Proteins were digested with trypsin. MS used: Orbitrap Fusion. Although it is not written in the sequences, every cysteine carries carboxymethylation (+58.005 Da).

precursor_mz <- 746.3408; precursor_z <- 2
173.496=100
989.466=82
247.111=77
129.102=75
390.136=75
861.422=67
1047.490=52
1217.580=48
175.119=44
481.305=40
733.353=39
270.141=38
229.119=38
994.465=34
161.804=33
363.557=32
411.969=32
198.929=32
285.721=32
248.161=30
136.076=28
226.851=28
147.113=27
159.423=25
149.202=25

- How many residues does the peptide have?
  12 amino acid residues.

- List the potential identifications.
  CIDIQQSNEVER [high, 99%]

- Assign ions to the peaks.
  175.119 → y1
247.111 → a2
390.136 → b3
733.353 → y6
861.422 → y7
989.466 → y8
1217.580 → y10

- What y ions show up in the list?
  y1, y6, y7, y8 and y10.

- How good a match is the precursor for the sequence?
  Error 0.0 ppm vs. calculated m/z 746.3408.

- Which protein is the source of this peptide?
  Rapamycin-insensitive companion of mTOR (RICTOR, Q6R327), residues 132 to 143.